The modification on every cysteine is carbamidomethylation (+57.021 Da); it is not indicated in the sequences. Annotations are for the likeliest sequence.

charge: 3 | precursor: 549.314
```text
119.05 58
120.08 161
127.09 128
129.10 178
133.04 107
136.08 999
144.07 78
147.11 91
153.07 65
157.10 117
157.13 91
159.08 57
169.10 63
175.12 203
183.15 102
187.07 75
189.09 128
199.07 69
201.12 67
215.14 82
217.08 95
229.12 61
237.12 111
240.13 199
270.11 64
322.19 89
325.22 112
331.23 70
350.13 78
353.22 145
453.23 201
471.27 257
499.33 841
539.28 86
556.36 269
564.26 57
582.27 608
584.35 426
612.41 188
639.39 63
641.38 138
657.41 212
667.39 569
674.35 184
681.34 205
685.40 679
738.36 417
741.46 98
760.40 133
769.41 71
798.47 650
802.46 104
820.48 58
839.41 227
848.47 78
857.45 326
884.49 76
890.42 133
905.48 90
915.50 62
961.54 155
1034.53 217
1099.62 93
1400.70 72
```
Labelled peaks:
mz,ion
147.11,y(1) +K
331.23,y(3) +AI
499.33,y(5) +PA
612.41,y(6) +I
798.47,y(8) +GE
961.54,y(9) +Y
471.27,b(5)
584.35,b(6) +L
685.40,b(7) +T
848.47,b(8) +Y
905.48,b(9) +G
1034.53,b(10) +E
129.10,y(1)-H2O
127.09,b(2)-NH3^2+
667.39,b(7)-H2O
556.36,a(6)
657.41,a(7)
159.08,internal-GE-CO
169.10,internal-PA
187.07,internal-GE
201.12,internal-LS
215.14,internal-LT
240.13,internal-PAA
350.13,internal-YGE
353.22,internal-IPAA
136.08,immonium Y
Hits: {"RLSGGLTYGEIPAAIK": 0.99}
Modified residues: none | Chemical formula: C74H124N20O22 | Monoisotopic mass: 1644.9199 Da | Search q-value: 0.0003 | Precursor neutral mass: 1644.920 Da | Residues whose order the peaks leave open: R1-G5, P12-A13, A14-I15

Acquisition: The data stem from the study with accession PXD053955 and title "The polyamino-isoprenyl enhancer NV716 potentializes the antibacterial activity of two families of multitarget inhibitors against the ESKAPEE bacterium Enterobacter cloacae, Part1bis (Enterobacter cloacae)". Species: Enterobacter cloacae. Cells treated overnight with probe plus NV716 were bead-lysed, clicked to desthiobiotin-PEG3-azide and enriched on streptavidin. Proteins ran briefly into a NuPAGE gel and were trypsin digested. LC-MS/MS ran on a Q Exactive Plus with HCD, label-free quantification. Recorded for this sample: strain: ATCC 23355; material: cell lysate; extract: streptavidin enrichment of click-labelled proteins. Cleavage enzyme: trypsin. The mass spectrometer was Q Exactive Plus. Fragment m/z values are singly charged equivalents where a charge could be assigned, and as recorded otherwise.